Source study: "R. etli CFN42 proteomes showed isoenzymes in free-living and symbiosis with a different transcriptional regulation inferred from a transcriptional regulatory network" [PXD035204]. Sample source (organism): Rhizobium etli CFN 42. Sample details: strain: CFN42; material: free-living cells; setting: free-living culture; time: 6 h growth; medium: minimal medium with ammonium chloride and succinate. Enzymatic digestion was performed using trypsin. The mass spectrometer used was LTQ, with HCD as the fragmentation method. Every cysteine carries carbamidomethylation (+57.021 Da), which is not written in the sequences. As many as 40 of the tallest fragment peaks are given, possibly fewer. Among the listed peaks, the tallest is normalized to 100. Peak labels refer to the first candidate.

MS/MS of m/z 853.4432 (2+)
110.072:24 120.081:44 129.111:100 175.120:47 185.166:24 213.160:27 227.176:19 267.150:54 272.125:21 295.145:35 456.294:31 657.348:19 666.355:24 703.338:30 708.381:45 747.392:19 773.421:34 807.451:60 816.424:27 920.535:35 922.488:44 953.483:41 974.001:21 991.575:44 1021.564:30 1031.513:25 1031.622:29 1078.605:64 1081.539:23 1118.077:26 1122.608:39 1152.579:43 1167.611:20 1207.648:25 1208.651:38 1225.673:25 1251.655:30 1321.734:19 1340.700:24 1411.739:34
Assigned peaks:
175.12 y1
456.29 y4
708.38 y6
807.45 y7
920.54 y8
991.58 y9
1078.61 y10
1225.67 y11
1340.70 y12
1411.74 y13
295.15 b2
1208.65 y11-NH3
267.15 a2
110.07 immonium H
120.08 immonium F
Top candidate: FFADFSAIVHDLAPR (confidence 99%)
PTMs: none; Theoretical neutral mass: 1704.8624 Da; Matched intensity: 44%; Bonds covered: 10 of 14; Protein: Malate synthase G (glcB, Q2KE51); Location: 34-48; Species: Rhizobium etli; Precursor neutral mass: 1704.872 Da; Order taken from the database: H10-D11, L12-P14
Probably co-isolated: LVLEVAQHLGENEVR, 2+, precursor 853.47. Ions: b2 213.16, y6 703.34, y7 816.42, y8 953.48, y9 1081.54, y10 1152.58, y11 1251.66